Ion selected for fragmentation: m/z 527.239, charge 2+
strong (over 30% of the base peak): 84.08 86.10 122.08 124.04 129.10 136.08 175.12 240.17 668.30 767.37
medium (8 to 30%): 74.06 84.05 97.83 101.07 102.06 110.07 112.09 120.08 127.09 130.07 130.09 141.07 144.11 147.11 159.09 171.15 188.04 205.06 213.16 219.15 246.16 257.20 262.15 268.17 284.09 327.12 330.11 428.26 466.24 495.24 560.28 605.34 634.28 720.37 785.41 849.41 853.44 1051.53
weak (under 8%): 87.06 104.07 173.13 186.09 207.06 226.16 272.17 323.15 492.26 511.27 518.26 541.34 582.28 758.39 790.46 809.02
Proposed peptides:
1. GM(ox)EDIVM(ox)AR	very high
Modified residues: oxidation on M2 and oxidation on M7; Formula: C41H72N12O16S2; Calculated monoisotopic mass: 1052.4631 Da; Bond coverage: 6 of 8; Observed mass: 1052.463 Da
Peak annotations:
175.12,y1
246.16,y2
492.26,y4
605.34,y5
720.37,y6
849.41,y7
205.06,b2
428.26,y4-CH4SO
541.34,y5-CH4SO
785.41,y7-CH4SO
141.07,b2-CH4SO
495.24,prec-CH4SO++
84.05,immonium E-H2O
86.10,immonium L/I
102.06,immonium E
112.09,immonium R-NH3

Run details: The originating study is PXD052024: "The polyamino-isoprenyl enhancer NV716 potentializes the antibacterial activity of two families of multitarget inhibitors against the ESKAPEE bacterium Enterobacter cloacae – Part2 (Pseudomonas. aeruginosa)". This one is from Pseudomonas aeruginosa BWHPSA046. Experimental condition: strain: PAO1; material: total cell lysate; extract: streptavidin enrichment of desthiobiotin-clicked proteins. Proteins were subjected to digestion with trypsin. What were the spectra measured on? Q Exactive Plus. Peaks come from MaxQuant's processed lists, in which most multiply charged fragments are given as 1+.